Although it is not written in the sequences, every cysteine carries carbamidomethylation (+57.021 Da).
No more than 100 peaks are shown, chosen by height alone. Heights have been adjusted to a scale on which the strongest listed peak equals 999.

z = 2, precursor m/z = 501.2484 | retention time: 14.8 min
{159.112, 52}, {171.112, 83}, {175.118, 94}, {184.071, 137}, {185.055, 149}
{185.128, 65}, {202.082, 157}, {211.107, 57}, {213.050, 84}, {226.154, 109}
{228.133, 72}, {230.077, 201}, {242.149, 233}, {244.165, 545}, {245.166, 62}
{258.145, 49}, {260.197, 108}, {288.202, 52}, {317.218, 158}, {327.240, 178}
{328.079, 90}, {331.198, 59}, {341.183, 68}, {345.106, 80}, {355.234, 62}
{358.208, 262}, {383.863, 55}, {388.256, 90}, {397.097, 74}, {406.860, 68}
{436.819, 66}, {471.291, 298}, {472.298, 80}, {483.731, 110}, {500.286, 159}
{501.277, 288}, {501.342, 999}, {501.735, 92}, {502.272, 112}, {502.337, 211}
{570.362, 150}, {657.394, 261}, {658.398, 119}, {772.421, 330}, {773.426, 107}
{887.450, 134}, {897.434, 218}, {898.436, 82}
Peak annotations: 244.165 y2, 358.208 y3, 471.291 y4, 570.362 y5, 657.394 y6, 772.421 y7, 887.450 y8, 230.077 b2, 345.106 b3, 226.154 y2-H2O, 341.183 y3-NH3, 213.050 b2-NH3, 328.079 b3-NH3, 202.082 a2, 228.133 int. IN, 245.166 y2 isotope, 472.298 y4 isotope, 658.398 y6 isotope, 773.426 y7 isotope
Best candidate: NDDSVINPK
Posterior probability: 0.99
Mods: none; Molecular formula: C41H68N12O17; Calculated mass: 1000.4825 Da; Bonds covered: 7 of 8; Precursor neutral mass: 1000.482 Da

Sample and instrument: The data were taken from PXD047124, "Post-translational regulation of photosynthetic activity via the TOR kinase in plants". Organism: Nicotiana benthamiana. Conditions of this sample: material: leaf; treatment: biotin labelling; time: 30 min; extract: streptavidin enrichment of biotinylated proteins. Proteolysis was carried out with trypsin. The measurements used Q Exactive as the mass spectrometer and HCD for fragmentation.